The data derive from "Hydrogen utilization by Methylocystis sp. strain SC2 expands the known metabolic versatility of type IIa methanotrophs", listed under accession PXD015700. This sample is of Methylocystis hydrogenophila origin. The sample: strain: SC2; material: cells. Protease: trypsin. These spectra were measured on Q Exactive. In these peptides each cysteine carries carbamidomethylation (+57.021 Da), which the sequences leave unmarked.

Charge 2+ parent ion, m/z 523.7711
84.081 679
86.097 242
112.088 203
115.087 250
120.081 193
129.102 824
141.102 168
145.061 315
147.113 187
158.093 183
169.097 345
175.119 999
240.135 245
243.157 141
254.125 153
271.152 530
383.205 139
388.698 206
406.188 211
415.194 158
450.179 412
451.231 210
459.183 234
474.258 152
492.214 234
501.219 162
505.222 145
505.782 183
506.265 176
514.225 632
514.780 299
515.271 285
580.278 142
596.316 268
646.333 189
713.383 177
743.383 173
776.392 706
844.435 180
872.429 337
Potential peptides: {"GGRPVEFER": 0.99}
Mods: none
Share of listed intensity explained: 40%
Neutral mass: 1045.528 Da
Stretches of unproven order: G1-R3, P4-V5
Fragment annotation: [(112.088, "immonium R-NH3"), (120.081, "immonium F"), (158.093, "y1-NH3"), (175.119, "y1"), (243.157, "a3"), (254.125, "b3-NH3"), (271.152, "b3"), (388.698, "y6(2+)"), (451.231, "y3"), (580.278, "y4"), (596.316, "b6"), (743.383, "b7"), (776.392, "y6"), (844.435, "a8"), (872.429, "b8")]